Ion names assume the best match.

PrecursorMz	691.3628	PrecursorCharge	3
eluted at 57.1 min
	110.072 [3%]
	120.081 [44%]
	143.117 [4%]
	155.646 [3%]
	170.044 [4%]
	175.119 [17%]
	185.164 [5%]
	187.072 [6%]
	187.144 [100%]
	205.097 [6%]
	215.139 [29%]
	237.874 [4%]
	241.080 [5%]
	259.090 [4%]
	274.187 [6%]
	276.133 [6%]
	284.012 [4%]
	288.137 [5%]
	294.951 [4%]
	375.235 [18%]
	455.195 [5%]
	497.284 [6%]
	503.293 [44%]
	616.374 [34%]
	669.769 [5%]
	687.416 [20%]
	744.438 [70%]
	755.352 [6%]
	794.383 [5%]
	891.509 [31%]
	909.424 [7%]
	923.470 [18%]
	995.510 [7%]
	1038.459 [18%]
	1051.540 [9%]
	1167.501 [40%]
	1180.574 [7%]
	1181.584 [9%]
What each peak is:
y(1) +R: 175.119
y(2) +V: 274.187
y(3) +T: 375.235
y(4) +Q: 503.293
y(5) +L: 616.374
y(6) +A: 687.416
y(7) +G: 744.438
y(8) +F: 891.509
b(4): 497.284
b(9): 923.470
b(11) +AG: 1051.540
b(12) +E: 1180.574
a(2): 185.164
GE internal: 187.072
FG internal: 205.097
FGA internal: 276.133
imm H: 110.072
imm F: 120.081
b(12) M+1: 1181.584
Peptide call: VLFHPNSGAAGEFGALQTVR with an M+1 precursor
Posterior probability: 90%
Mods: none
Elemental formula: C93H143N27O27
Theoretical neutral mass: 2070.0647 Da
Matched intensity: 58%
Bond coverage: 11 of 19
From protein: Arylsulfatase G (ARSG, Q96EG1)
Location: 405-424
Organism: Homo sapiens
Measured neutral mass: 2071.067 Da (M+1 peak)

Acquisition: Taxonomy: Homo sapiens. Proteolysis: trypsin. How were the ions fragmented? By HCD.